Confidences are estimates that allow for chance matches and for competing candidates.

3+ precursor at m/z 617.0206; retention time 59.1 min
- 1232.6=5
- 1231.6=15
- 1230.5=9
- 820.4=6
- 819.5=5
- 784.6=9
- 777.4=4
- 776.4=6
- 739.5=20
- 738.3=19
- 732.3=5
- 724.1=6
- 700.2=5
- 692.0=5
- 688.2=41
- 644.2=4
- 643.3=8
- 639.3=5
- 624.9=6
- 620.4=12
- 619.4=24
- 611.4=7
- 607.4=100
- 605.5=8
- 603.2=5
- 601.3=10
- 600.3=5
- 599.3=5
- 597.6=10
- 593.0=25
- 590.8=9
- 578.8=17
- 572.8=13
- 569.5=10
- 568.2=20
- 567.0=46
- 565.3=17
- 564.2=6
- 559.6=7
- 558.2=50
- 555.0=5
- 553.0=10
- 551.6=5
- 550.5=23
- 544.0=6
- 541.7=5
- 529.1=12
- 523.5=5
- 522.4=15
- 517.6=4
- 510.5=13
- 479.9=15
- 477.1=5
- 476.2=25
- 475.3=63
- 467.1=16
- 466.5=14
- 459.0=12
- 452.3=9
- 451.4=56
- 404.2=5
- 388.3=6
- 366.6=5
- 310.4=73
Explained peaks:
- y(1), 451.4
- y(2), 522.4
- y(3), 619.4
- y(3)^2+, 310.4
- y(5), 819.5
- y(6)^2+, 459.0
- y(8)^2+, 590.8
- y(10)^2+, 688.2
- b(1), 404.2
- b(2), 475.3
- b(8)-98^2+, 510.5
- b(8)-18^2+, 550.5
- b(9)-98^2+, 567.0
- b(6)^2+ or b(7)-98^2+, 467.1
- y(1) isotope, 452.3
- b(2) isotope, 476.2
- y(2) isotope, 523.5
- y(3) isotope, 620.4
Rank 1: (tmtpro)-VAPPPS(ph)PSLPAK(tmtpro)
Conf.: confident
Calculated mass: 1848.0407 Da; Precursor mass error: -0.4 ppm; Backbone bonds with an ion: 8 of 11; Precursor neutral mass: 1848.040 Da; Termini: one end was not made by the enzyme

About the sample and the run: Origin (species): Mus musculus. Conditions of this sample: strain: Collaborative Cross strains (mixed in multiplex); material: kidney; treatment: fasted 6 hours; extract: Fe-NTA phosphopeptide enrichment; multiplexed samples: male and female mice of 58 Collaborative Cross strains plus pooled reference. Digested with trypsin. Fragmentation type: CID. The fragment scans are low resolution (about ±0.5 m/z).